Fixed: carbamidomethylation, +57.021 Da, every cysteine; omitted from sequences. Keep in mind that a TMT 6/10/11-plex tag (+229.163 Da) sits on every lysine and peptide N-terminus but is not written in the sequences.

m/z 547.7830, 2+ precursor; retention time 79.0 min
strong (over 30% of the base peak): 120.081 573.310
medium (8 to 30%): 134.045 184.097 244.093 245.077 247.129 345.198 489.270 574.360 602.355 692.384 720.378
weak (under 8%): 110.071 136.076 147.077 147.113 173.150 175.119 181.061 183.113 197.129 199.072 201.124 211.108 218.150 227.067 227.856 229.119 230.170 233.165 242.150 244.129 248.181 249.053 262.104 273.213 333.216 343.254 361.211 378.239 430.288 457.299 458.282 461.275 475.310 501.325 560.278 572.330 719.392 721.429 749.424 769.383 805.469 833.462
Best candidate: DLDFLQD, probability 99%
Modifications: only the fixed ones; Molecular formula: C46[13C]4H76N9[15N]O17; Mass error: +1.8 ppm; Bond coverage: 6 of 6; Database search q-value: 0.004; Cleavage: one end was not made by the enzyme
Fragment ions:
y1: 134.05
y2: 262.10
b1: 345.20
b2: 458.28
b3: 573.31
b4: 720.38
b5: 833.46
y2-18: 244.09
y2-17: 245.08
a2: 430.29
a4: 692.38
a5: 805.47
LD-28 internal: 201.12
LD internal: 229.12
LQ internal: 242.15
LDFL internal: 489.27
imm. F: 120.08
intact tag: 230.17

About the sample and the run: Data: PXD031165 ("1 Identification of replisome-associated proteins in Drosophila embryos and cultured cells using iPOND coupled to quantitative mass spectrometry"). Source organism: Drosophila melanogaster. Sample details: extract: iPOND streptavidin pull-down of EdU-labelled nascent chromatin; multiplexed conditions: EdU pulse and thymidine chase replicates. The protein sample was treated with trypsin for digestion. Ions fragmented via HCD.